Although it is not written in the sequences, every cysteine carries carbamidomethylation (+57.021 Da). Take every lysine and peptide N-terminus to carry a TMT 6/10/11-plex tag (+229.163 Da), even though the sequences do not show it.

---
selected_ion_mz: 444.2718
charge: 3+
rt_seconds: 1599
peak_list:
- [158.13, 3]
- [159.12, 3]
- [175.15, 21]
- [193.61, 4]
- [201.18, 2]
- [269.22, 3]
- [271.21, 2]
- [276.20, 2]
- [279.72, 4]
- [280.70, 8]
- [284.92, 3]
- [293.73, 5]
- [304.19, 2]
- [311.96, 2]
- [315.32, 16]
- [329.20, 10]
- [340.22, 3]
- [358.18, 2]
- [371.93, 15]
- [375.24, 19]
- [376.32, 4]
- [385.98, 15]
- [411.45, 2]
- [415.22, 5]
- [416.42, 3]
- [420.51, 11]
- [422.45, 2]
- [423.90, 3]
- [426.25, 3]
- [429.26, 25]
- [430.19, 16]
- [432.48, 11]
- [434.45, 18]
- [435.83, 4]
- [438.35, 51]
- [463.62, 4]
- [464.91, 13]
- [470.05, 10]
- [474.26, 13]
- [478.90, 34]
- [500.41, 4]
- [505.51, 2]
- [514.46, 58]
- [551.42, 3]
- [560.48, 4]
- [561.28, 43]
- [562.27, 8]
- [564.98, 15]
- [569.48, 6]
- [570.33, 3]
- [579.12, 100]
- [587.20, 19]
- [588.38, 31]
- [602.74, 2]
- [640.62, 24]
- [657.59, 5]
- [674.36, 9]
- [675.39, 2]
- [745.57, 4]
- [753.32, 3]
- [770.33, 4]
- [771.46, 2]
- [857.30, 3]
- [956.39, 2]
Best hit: RISAISVAER
Estimated confidence: 99%
Other candidates: -
PTMs: only the fixed ones | Formula: C54[13C]4H104N17[15N]O17 | Precursor mass error: +0.3 ppm | Explained intensity: 59% | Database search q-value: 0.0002 | Residues the ladder does not order: I2-S3
Interpreted peaks: b(9) 2+ (579.12), b(8) 2+ (514.46), prec-H2O 3+ (438.35), y(5) (561.28), b(7) 2+ (478.90), b(6) 2+ (429.26), y(1) (175.15), y(3) (375.24), b(5) 2+ (385.98), y(4) (474.26), b(6)-H2O 2+ (420.51), b(7)-H2O 2+ (470.05), y(6) (674.36), y(5) iso1 (562.27), b(3) 2+ (293.73), y(3) iso1 (376.32), b(1) 2+ (193.61), y(1)-NH3 (158.13), y(2) (304.19), y(6) iso1 (675.39)

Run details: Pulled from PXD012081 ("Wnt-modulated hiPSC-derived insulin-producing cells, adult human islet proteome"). The sample was obtained from Homo sapiens. Conditions of this sample: run type: fraction series; material: hiPSC-derived pancreatic endocrine cells and adult pancreatic islets (mixed in TMT pool); extract: basic pH reversed-phase peptide fraction. Enzymatic digestion was performed using trypsin. Fragmentation: CID; instrument: Orbitrap Fusion. Expect fragment mass errors of up to 0.5 m/z.